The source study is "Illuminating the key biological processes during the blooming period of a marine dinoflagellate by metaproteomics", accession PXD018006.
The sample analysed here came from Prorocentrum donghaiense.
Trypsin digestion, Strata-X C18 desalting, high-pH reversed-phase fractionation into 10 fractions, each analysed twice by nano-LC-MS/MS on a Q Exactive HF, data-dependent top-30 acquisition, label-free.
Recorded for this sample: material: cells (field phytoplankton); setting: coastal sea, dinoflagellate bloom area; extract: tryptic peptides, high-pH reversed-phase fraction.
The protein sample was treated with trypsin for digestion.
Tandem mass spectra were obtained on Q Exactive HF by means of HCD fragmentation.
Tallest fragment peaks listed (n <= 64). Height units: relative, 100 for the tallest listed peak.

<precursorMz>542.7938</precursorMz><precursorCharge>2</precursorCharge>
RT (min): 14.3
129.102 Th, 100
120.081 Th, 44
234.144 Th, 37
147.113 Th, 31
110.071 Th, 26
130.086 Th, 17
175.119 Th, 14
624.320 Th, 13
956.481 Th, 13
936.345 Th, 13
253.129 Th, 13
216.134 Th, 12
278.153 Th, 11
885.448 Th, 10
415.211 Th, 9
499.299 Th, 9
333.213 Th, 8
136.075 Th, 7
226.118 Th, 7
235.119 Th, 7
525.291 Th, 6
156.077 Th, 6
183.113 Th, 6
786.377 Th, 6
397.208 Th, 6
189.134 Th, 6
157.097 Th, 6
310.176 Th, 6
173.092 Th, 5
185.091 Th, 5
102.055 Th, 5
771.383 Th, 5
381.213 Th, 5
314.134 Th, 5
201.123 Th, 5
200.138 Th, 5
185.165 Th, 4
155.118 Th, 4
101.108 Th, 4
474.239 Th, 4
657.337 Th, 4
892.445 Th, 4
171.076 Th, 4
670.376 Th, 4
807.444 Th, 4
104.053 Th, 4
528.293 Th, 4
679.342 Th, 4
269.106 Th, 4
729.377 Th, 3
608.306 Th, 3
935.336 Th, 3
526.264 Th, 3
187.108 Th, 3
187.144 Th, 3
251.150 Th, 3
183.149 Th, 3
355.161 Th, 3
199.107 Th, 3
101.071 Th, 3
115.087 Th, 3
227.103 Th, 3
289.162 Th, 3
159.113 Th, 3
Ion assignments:
a1 101.11
imm. E 102.06
imm. M 104.05
imm. H 110.07
y1-H2O 129.10
y1-NH3 130.09
y1 147.11
b2-NH3 183.11
b2 200.14
y2 278.15
y3 415.21
y4 528.29
y5 657.34
b6 670.38
y6 786.38
y7 885.45
y8 956.48
Peptide call: KAVEELHMK, 0.99
Chemical formula: C47H81N13O14S; Mass error: -1.5 ppm; Explained intensity: 44%; Cleavages seen: 8 of 8; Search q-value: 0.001; From protein: RRM domain-containing protein (PCOR1329_LOCUS5560, A0ABN9PSG3)